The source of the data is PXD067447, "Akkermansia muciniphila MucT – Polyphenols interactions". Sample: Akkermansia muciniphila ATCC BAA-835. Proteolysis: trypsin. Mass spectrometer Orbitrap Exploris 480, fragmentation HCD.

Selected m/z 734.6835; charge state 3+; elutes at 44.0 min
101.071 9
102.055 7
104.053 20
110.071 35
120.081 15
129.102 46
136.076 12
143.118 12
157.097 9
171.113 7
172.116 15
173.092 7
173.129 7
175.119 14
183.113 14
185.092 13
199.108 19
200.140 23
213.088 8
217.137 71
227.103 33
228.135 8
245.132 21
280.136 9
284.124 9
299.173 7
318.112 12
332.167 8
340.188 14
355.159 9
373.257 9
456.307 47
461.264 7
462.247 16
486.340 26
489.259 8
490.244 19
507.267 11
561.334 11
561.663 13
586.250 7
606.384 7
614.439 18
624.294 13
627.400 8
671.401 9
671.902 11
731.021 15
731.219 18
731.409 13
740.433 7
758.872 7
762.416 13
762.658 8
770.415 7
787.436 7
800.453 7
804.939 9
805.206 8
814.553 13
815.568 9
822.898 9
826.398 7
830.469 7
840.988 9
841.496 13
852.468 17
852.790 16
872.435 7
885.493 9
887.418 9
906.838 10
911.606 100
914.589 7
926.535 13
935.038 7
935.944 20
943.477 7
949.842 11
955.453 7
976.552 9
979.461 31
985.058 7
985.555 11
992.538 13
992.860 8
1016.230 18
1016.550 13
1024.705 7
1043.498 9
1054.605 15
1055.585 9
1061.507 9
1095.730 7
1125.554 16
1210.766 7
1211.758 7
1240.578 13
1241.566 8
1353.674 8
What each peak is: 826.398 y6 | 955.453 y7 | 1125.554 y9 | 1240.578 y10 | 1353.674 y11 | 758.872 y12++ | 822.898 y13++ | 887.418 y14++ | 935.944 y15++ | 979.461 y16++ | 245.132 b2 | 332.167 b3 | 129.102 y1-H2O | 217.137 a2 | 101.071 Q immonium | 102.055 E immonium | 104.053 M immonium | 136.076 Y immonium
Hits:
#1 MISPEQYIDGLEWRYACK | 99%
Monoisotopic mass: 2201.0285 Da
Backbone bonds with an ion: 10 of 17
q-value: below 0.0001
From protein: Nitroreductase (Amuc_2137, B2UPR8)
Residues: 2-19
Observed mass: 2201.029 Da
Order not shown by the fragments: M1-I2, G10-L11, W13-K18
Probable second peptide in the scan: QVAAHPDAVALIVRSEKVTPEIMDALPSLKLVVR (5+), giving 175.119 y1 | 228.135 b2 | 299.173 b3 | 373.257 y3 | 486.340 y4 | 507.267 b5 | 614.439 y5 | 814.553 y7 | 911.606 y8 | 1095.730 y10